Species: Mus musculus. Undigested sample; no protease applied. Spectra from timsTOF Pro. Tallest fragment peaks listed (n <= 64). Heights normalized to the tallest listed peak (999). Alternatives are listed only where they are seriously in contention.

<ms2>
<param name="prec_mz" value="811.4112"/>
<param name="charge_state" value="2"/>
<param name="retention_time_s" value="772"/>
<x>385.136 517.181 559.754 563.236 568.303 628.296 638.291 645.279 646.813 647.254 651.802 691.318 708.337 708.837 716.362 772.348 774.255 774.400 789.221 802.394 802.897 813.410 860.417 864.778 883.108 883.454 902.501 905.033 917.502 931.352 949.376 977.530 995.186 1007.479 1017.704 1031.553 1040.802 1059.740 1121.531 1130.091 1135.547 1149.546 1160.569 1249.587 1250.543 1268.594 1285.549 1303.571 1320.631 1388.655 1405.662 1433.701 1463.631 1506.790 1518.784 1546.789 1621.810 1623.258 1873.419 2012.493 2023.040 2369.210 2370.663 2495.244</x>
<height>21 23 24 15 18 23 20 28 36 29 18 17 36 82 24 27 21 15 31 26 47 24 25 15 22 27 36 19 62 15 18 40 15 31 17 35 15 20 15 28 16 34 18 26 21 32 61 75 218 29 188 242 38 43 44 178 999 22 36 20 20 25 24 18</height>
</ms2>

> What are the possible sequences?
DGTENKSKFGANAILG (confident)

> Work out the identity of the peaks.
{"977.53": "y10", "1506.79": "y15", "517.18": "b5", "645.28": "b6", "860.42": "b8", "1007.48": "b9", "1135.55": "b11", "1249.59": "b12", "1320.63": "b13", "1433.70": "b14", "1546.79": "b15", "385.14": "b4-H2O", "559.75": "b11-NH3++", "1303.57": "b13-NH3", "651.80": "b13-H2O++", "708.34": "b14-H2O++", "708.84": "b14-NH3++", "1518.78": "a15", "802.39": "p-H2O++", "802.90": "p-NH3++", "1621.81": "p"}

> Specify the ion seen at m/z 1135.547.
The signal at m/z 1135.547 corresponds to b11, namely the first 11 residues (DGTENKSKFGA), charge 1+.

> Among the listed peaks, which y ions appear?
y10 and y15.

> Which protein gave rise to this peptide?
Gamma-enolase (Eno2, P17183), residues 98 to 113 (not unique: other genes encoding it, 3).

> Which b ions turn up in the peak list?
b5, b6, b8, b9, b11, b12, b13, b14 and b15.